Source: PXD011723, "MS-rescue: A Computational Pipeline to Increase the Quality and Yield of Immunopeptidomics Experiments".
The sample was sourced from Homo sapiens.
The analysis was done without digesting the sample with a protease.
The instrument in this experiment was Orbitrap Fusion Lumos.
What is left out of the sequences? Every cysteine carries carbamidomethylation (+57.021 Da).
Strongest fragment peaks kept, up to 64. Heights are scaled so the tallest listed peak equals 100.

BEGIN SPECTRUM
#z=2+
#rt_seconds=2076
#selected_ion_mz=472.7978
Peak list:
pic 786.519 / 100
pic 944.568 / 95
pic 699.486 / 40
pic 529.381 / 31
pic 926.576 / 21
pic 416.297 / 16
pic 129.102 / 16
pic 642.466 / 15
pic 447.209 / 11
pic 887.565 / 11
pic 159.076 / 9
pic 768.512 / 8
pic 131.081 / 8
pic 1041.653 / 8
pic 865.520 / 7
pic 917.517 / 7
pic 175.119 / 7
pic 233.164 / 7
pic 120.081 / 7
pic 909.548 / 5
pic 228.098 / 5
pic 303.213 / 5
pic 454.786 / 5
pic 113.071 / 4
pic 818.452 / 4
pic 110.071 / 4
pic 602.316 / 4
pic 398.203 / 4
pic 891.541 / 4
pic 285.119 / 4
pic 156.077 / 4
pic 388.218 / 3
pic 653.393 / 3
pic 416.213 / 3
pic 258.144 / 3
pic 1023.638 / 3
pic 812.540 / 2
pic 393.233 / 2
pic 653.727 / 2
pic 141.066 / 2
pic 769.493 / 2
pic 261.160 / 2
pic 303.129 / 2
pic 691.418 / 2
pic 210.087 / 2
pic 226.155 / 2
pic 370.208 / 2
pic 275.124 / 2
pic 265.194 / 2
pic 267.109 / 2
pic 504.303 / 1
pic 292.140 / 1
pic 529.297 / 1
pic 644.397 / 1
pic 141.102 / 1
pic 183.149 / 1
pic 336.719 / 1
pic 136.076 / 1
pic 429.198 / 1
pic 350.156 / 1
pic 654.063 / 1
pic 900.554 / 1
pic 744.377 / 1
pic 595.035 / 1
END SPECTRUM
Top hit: GTSGLILKR 99%
Modifications: none | Chemical formula: C41H77N13O12 | Theoretical neutral mass: 943.5815 Da | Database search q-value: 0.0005 | Observed mass: 943.581 Da
Fragment matches:
| m/z | ion |
|---|---|
| 786.52 | y7 |
| 699.49 | y6 |
| 529.38 | y4 |
| 416.30 | y3 |
| 642.47 | y5 |
| 887.57 | y8 |
| 159.08 | b2 |
| 768.51 | y7-H2O |
| 131.08 | a2 |
| 175.12 | y1 |
| 228.10 | b3-H2O |
| 303.21 | y2 |
| 398.20 | b5-H2O |
| 285.12 | b4-H2O |
| 388.22 | a5 |
| 416.21 | b5 |
| 258.14 | SGL internal |
| 141.07 | b2-H2O |
| 769.49 | y7-NH3 |
| 303.13 | b4 |
| 265.19 | y4 2+ |
| 529.30 | b6 |